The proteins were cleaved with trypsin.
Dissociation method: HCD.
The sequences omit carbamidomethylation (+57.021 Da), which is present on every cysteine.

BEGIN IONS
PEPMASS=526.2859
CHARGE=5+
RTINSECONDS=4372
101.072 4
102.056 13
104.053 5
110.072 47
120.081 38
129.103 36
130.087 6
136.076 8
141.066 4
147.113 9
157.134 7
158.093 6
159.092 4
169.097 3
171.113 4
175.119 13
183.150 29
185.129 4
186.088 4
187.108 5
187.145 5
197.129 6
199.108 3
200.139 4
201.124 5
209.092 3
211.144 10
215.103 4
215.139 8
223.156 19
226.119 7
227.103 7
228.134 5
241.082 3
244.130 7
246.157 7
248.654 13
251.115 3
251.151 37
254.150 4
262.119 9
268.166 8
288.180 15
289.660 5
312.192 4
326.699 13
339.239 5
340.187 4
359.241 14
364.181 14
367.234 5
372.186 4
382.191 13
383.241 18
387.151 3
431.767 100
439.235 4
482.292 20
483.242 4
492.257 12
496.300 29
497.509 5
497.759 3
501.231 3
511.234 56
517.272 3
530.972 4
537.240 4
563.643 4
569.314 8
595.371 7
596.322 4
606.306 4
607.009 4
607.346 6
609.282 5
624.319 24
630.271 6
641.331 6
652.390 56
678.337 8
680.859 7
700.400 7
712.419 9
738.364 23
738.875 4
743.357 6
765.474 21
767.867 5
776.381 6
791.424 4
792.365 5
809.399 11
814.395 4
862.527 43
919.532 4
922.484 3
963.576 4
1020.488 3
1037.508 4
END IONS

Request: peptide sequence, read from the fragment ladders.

From precursor m/z 526.2859 and charge 5+, the neutral mass comes to 2626.393 Da.

y series, C-terminal end first, starting from the mass of water plus a proton (19.018):
y1 175.119: +156.101 = R
y2 246.157: +71.038 = A
y3 359.241: +113.084 = L/I
y4 496.300: +137.059 = H
y5 595.371: +99.071 = V
y6 652.390: +57.019 = G
y7 765.474: +113.084 = L/I
y8 862.527: +97.053 = P
y9 963.576: +101.049 = T
Remainder from the last y ion to MH+: 1663.82 = a stretch of undetermined residues

Here is the b series, read from the N-terminus and starting from a proton (1.007):
b2 251.151: +250.144 = a gap that fits H + L/I (order open)
b3 382.191: +131.040 = M
b4 511.234: +129.043 = E
b5 624.319: +113.085 = L/I
b6 738.364: +114.045 = N
b7 809.399: +71.035 = A
b8 922.484: +113.085 = L/I
b9 1037.508: +115.024 = D

The complement of y 963.576 lies 627.32 from b 1037.508: a stretch of undetermined residues

Combined: <gap 250.144>MELNALD<gap 627.32>TPLGVHLAR. These steps give only the mass of each gap. L stands for leucine or isoleucine, which have the same mass.

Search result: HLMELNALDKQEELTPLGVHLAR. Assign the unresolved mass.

The gap of 250.144 is HL, calculated 250.143.
The gap of 627.32 is KQEEL, calculated 627.323.
Whole peptide: calculated 2626.390 Da, measured 2626.393.

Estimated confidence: 0.99
Ions assigned: 175.12 (y1) | 246.16 (y2) | 359.24 (y3) | 496.30 (y4) | 248.65 (y4(2+)) | 595.37 (y5) | 652.39 (y6) | 326.70 (y6(2+)) | 765.47 (y7) | 383.24 (y7(2+)) | 862.53 (y8) | 431.77 (y8(2+)) | 288.18 (y8(3+)) | 963.58 (y9) | 482.29 (y9(2+)) | 530.97 (y14(3+)) | 569.31 (y15(3+)) | 607.01 (y16(3+)) | 251.15 (b2) | 382.19 (b3) | 511.23 (b4) | 624.32 (b5) | 738.36 (b6) | 809.40 (b7) | 922.48 (b8) | 1037.51 (b9) | 776.38 (b13(2+)) | 158.09 (y1-17) | 364.18 (b3-18) | 606.31 (b5-18) | 792.37 (b7-17) | 1020.49 (b9-17) | 767.87 (b13-17(2+)) | 223.16 (a2) | 483.24 (a4) | 596.32 (a5) | 157.13 (int AL-28) | 171.11 (int LG) | 183.15 (int PL-28) | 185.13 (int AL) | 186.09 (int NA) | 187.15 (int LT-28) | 197.13 (int LT-18) | 199.11 (int TP) | 200.14 (int LN-28) | 211.14 (int PL) | 215.14 (int LT) | 228.13 (int LN) | 244.13 (int DK) | 268.17 (int PLG) | 312.19 (int LTP) | 367.23 (int PLGV) | 372.19 (int DKQ) | 387.15 (int QEE) | 501.23 (int DKQE) | 101.07 (immonium Q) | 102.06 (immonium E) | 104.05 (immonium M) | 110.07 (immonium H) | 607.35 (y16(3+)+i)